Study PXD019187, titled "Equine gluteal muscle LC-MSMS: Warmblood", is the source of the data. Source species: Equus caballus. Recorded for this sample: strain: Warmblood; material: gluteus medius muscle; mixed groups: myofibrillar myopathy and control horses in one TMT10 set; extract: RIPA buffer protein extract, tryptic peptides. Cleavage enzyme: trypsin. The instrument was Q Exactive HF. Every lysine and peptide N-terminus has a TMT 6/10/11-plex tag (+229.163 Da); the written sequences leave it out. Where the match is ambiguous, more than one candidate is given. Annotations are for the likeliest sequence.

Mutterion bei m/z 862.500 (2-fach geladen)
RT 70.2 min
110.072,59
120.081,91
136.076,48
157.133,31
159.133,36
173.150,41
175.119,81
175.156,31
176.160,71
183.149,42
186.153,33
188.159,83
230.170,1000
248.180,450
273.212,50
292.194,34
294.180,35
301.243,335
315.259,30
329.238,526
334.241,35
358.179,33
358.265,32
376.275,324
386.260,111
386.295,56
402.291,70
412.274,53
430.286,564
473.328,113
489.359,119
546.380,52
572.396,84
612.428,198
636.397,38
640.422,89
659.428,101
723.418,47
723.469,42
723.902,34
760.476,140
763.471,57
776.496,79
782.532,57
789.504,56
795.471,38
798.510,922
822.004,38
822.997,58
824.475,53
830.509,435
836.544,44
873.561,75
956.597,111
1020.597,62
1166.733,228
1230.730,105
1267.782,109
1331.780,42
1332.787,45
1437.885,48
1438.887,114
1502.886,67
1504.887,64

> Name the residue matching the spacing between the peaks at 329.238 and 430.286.
The step is 101.048; threonine (T) has residue mass 101.048 and matches it.

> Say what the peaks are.
230.17 = intact tag; 301.24 = a1+; 329.24 = b1+; 358.18 = int PIM(+15.99); 358.27 = y1-H2O+; 376.28 = y1+; 402.29 = a2+; 412.27 = b2-H2O+; 430.29 = b2+; 489.36 = y2+; 572.40 = y3-CH4SO+; 612.43 = a4+; 636.40 = y3+; 640.42 = b4+; 659.43 = y4-CH4SO+; 760.48 = y5-CH4SO+; 824.48 = y5+; 830.51 = prec-CH4SO++; 836.54 = b6-CH4SO+; 873.56 = y6-CH4SO+; 1020.60 = y7-CH4SO+; 1230.73 = y9-CH4SO+; 1331.78 = y10-CH4SO+; 1332.79 = y10-CH4SO+ isotope

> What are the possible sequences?
VTPIM(+15.99)ITSM(+15.99)LK
Confidence: 99%

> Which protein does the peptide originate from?
Titin (TTN, A0A5F5PKC5), residues 2825 to 2835.

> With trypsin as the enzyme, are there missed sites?
No site was missed.

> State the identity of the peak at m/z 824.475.
m/z 824.475, ion y5+, the last 5 residues (TSMLK), charge 1+.